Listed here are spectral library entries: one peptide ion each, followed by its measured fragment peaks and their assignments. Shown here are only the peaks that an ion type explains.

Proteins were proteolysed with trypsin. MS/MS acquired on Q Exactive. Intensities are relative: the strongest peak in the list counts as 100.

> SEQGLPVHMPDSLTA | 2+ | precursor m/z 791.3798
110.071 32 immonium H
189.087 34 a2
191.102 100 y2
217.082 48 b2
299.171 44 internal-QGL
300.118 17 internal-PDS
334.187 37 internal-PVH
345.140 22 b3
384.150 18 b4-H2O
402.163 53 b4
413.205 30 internal-PDSL
465.226 60 internal-PVHM
487.250 26 a5
497.234 21 b5-H2O
515.248 20 b5
603.297 33 y6
677.305 23 internal-PVHMPD
871.392 20 y8
979.455 36 b9
1067.515 54 y10
Conf.: 99%

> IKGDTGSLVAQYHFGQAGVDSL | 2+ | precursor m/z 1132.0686
201.123 16 y2-H2O
242.187 56 b2
343.162 27 internal-AGVD
414.235 65 b4
472.236 17 y5-H2O
561.290 34 y6
659.335 48 b7
744.420 28 a8
746.362 33 y8
772.419 42 b8
851.936 32 b16(2+)
871.491 92 b9
887.447 17 b17(2+)
893.438 29 y9
942.524 38 b10
1023.018 36 b20(2+)
1030.496 100 y10
1067.023 32 y21-NH3(2+)
1070.578 28 b11
1123.567 43 precursor-NH3(2+)
1193.557 56 y11
1233.634 35 b12
1321.623 33 y12
1370.696 49 b13
1392.631 84 y13
1491.717 52 y14
1517.771 35 b14
1748.855 17 y17
2021.956 51 y20
2022.953 73 y20+i
Conf.: 99%

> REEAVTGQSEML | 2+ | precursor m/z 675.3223
101.071 15 immonium Q
102.055 31 immonium E
104.053 100 immonium M
112.087 5 immonium R-NH3
132.102 22 y1
159.077 9 internal-TG
173.128 4 internal-VT-CO
186.088 24 internal-GQ
189.087 6 internal-SE-CO
199.071 18 internal-SE-H2O
201.124 6 internal-VT
217.081 27 internal-SE
263.142 46 y2
287.134 16 internal-TGQ
343.677 5 b6(2+)
363.181 9 b7-H2O(2+)
415.194 9 b3
470.725 18 b9-H2O(2+)
479.732 10 b9(2+)
486.229 12 b4
557.302 23 a5
585.299 73 b5
668.335 5 b6-H2O
669.323 5 b6-NH3
686.345 39 b6
743.365 17 b7
843.429 11 a8
871.421 36 b8
930.467 5 a9
940.437 13 b9-H2O
958.447 20 b9
1059.499 29 a10
1087.497 79 b10
1218.539 4 b11
Conf.: 99%